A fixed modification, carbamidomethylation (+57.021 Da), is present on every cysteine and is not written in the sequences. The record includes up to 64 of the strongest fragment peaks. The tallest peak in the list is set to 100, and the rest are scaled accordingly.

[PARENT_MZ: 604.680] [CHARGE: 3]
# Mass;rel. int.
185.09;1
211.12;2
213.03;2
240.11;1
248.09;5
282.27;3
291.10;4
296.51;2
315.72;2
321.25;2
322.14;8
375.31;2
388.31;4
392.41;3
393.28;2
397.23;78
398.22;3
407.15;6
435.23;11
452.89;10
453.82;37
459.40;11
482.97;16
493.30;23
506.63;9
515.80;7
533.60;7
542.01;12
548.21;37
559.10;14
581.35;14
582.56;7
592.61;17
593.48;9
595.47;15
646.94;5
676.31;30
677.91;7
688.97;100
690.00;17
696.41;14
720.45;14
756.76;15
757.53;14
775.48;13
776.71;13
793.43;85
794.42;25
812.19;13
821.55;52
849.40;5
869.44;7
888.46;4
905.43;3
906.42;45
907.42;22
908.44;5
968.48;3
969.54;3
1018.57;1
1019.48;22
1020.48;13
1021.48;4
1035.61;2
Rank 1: GIEK[Label:13C(6)15N(2)]PPFELPDFIK[Label:13C(6)15N(2)]R[Label:13C(6)15N(4)]
Certainty: 0.99
Mods: a heavy SILAC label on K4, a heavy SILAC label on K14 and a heavy SILAC label on R15
Formula: C67[13C]18H132N12[15N]8O22
Explained intensity: 61%
Bonds covered: 8 of 14
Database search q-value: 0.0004
Species: Homo sapiens
Order not shown by the fragments: G1-I2, P5-F7, E8-L9, F12-K14
Explained peaks:
185.09: y1
581.35: y4
291.10: y4 2+
696.41: y5
793.43: y6
397.23: y6 2+
1035.61: y8
688.97: y11 2+
756.76: y12 2+
821.55: y13 2+
548.21: y13 3+
1019.48: b9
559.10: b10 2+
775.48: y6-H2O
453.82: b8 2+ or y7 2+
906.42: b8 or y7
794.42: y6 13C
1020.48: b9 13C

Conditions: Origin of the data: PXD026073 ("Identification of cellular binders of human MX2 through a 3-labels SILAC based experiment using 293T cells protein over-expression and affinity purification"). The sample was prepared from Homo sapiens. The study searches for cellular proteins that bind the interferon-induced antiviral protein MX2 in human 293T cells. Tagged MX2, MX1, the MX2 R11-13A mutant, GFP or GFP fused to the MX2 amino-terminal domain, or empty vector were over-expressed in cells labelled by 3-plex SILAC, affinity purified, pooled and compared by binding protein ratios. Recorded for this sample: strain: 293T; material: cell lysate; extract: streptavidin affinity purification. Digest: trypsin. The instrument used was LTQ Orbitrap Velos. The fragment scans are low resolution (about ±0.5 m/z).